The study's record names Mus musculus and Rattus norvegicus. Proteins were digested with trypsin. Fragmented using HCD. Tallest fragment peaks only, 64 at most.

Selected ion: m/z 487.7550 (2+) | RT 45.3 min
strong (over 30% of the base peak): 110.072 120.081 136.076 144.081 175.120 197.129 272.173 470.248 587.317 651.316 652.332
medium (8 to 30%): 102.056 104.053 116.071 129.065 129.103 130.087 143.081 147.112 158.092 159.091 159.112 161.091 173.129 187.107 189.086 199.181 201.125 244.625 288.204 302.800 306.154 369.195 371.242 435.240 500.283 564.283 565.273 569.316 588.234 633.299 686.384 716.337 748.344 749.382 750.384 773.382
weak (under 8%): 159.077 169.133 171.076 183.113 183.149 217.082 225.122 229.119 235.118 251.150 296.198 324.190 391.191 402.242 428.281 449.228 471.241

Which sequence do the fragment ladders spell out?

At charge 2+, a precursor m/z of 487.7550 gives a neutral mass of 973.495 Da.

y ions, from the C-terminus, starting at water plus a proton (19.018):
y1 175.120: +156.102 = R
y2 288.204: +113.084 = L/I
y3 435.240: +147.036 = M(+15.99)
y4 564.283: +129.043 = E
y5 651.316: +87.033 = S
y6 750.384: +99.068 = V
From the final y ion to the full peptide (MH+): 224.12 = a stretch of undetermined residues

b series from the N-terminal end, starting value H+ (1.007):
b ion 225.122: +224.115 = a stretch of undetermined residues
b ion 324.190: +99.068 = V

Sequence with mass gaps: [gap 224.115]VSEM(ox)LR. I and L are not distinguished.

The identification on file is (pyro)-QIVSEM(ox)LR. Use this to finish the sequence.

224.115 Da is (pyro)-QI, whose residues add up to 224.116.
The peptide's calculated mass is 973.490 Da.

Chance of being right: 99%
Fragment ions:
ion	m/z
y1+	175.120
y2+	288.204
y3+	435.240
y4+	564.283
y5+	651.316
y6+	750.384
b2+	225.122
b3+	324.190
y1-NH3+	158.092
y3-CH4SO+	371.242
y4-CH4SO+	500.283
y5-CH4SO+	587.317
y5-H2O+	633.299
y6-CH4SO+	686.384
a2+	197.129
a3+	296.198
E immonium	102.056
M immonium	104.053